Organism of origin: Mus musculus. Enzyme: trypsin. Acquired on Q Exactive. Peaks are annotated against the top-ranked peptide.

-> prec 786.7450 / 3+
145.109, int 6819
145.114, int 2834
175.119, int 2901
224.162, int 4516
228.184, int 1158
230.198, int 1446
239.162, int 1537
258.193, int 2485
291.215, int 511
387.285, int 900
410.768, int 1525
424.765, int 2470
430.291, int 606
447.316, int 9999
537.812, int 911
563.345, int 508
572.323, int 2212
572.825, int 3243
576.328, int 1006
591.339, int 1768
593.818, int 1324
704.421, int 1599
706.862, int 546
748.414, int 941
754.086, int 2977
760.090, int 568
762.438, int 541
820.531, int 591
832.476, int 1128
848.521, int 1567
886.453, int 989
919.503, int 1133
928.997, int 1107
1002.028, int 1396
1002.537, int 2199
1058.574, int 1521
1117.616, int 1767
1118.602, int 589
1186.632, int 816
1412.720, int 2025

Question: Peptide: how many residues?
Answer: The peptide is 17 residues long.

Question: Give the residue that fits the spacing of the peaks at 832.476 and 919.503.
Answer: For a gap of 87.027, the match is serine (S), with residue mass 87.032.

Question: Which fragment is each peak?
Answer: 145.109 is intact tag, 175.119 is y1+, 224.162 is y2++, 230.198 is a1+, 258.193 is b1+, 424.765 is b5++, 430.291 is y2-NH3+, 447.316 is y2+, 537.812 is b7++, 572.323 is b8-H3PO4++, 576.328 is b4+, 591.339 is FGNK[iTRAQ4plex] internal, 593.818 is y10-H3PO4++, 706.862 is y12-H3PO4++, 754.086 is prec-H3PO4+++, 820.531 is a5+, 832.476 is y6+, 848.521 is b5+, 919.503 is y7+, 1002.028 is y16-H3PO4++, 1002.537 is y8-H2O+, 1117.616 is y9+, 1186.632 is y10-H3PO4+, 1412.720 is y12-H3PO4+

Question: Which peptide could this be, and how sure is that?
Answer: [iTRAQ4plex]-IFGNK[iTRAQ4plex]PES[Phospho]PTSAAQDK[iTRAQ4plex]R (confidence 0.99)

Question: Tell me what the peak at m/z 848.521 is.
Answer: The ion observed at m/z 848.521 is b5+. It represents the first 5 residues (IFGNK), charge 1+.

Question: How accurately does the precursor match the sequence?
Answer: The expected m/z is 786.7441, making the error +1.1 ppm.

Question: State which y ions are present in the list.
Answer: y1, y2, y6, y7 and y9.

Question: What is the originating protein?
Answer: Nephrocystin-4 (Nphp4, P59240), residues 138 to 154.